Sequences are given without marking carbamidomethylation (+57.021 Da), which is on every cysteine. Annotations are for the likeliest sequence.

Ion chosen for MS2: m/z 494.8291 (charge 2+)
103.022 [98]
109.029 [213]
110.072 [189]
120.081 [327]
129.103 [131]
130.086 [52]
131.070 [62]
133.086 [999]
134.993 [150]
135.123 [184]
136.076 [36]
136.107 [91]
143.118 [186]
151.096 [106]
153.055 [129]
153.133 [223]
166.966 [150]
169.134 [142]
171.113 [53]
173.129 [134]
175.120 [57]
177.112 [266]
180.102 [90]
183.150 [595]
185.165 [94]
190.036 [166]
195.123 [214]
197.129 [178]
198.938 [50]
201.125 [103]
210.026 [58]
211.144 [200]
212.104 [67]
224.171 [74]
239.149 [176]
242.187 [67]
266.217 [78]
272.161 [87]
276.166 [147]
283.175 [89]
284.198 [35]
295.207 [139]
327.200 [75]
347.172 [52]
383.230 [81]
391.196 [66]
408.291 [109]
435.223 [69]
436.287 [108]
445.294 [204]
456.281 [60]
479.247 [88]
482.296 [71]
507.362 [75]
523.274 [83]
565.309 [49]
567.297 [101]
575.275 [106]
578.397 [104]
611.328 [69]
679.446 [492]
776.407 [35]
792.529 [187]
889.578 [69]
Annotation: 153.133: y1+ +K[+6.0201] | 224.171: y2+ +A | 295.207: y3+ +A | 408.291: y4+ +I | 507.362: y5+ +V | 578.397: y6+ +A | 679.446: y7+ +T | 792.529: y8+ +I | 889.578: y9+ +P | 445.294: y9++ | 197.129: b2+ +VP | 482.296: b5+ +ITA | 135.123: y1-H2O+ | 136.107: y1-NH3+ | 436.287: y9-H2O++ | 169.134: a2+ | 272.161: internal-TAV | 284.198: internal-AVI | 383.230: internal-PITA
Assignment: VPITAVIAAK[+6.0201] (prob. 0.99)
PTMs: a heavy SILAC label on K10 | Formula: C40[13C]6H83N11O12 | Explained intensity: 29% | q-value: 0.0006

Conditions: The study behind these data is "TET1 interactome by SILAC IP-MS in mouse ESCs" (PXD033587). Taxon: Mus musculus. Sample details: material: embryonic stem cells; silac mix: Tet1 FLAG IP (light) vs empty vector IP (heavy). Peptides were produced with trypsin as the protease. Measured on LTQ Orbitrap Velos (HCD).